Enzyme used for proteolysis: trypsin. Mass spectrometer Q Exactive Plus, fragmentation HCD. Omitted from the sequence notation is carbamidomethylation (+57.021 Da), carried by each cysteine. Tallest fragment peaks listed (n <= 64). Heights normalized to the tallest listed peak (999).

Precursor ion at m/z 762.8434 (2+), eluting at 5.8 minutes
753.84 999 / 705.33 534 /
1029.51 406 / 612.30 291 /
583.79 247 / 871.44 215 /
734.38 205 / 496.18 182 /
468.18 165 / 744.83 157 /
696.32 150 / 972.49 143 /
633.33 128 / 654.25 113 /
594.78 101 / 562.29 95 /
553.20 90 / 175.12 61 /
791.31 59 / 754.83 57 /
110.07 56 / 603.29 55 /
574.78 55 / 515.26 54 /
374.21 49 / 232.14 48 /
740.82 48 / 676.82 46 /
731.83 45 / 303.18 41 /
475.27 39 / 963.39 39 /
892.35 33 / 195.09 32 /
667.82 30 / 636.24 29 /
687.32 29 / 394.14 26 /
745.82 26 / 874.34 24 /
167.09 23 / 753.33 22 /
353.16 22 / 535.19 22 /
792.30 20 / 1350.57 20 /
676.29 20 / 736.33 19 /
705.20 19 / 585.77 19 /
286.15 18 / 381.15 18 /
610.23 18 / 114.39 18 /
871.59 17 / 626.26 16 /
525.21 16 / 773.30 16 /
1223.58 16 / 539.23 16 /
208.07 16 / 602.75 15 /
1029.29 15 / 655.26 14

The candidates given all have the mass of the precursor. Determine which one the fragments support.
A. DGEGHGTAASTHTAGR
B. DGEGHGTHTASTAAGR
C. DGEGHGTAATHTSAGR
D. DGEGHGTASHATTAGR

(B)
Matching the b and y ions to the spectrum gives 16 for A, 24 for B, 16 for C and 16 for D.

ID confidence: confident, 99%
Fragment assignments: parent-H2O++ at 753.84 | y15++ at 705.33 | y11+ at 1029.51 | y13++ at 612.30 | y12++ at 583.79 | y9+ at 871.44 | y8+ at 734.38 | b5+ at 496.18 | a5+ at 468.18 | y15-H2O++ at 696.32 | y10+ at 972.49 | y7+ at 633.33 | b7+ at 654.25 | y6+ at 562.29 | b6+ at 553.20 | y1+ at 175.12 | b8+ at 791.31 | Imm-H at 110.07 | y13-H2O++ at 603.29 | y12-H2O++ at 574.78 | y11++ at 515.26 | y4+ at 374.21 | y2+ at 232.14 | y14++ at 676.82 | y3+ at 303.18 | y5+ at 475.27 | b10+ at 963.39 | b9+ at 892.35 | GH internal at 195.09 | y14-H2O++ at 667.82 | b7-H2O+ at 636.24 | b9-H2O+ at 874.34 | GH-CO internal at 167.09 | GHGT internal at 353.16 | b6-H2O+ at 535.19 | b15+ at 1350.57 | y3-NH3+ at 286.15 | GEGH internal at 381.15 | a7+ at 626.26 | a6+ at 525.21 | b8-H2O+ at 773.30 | y13+ at 1223.58 | b13-H2O++ at 602.75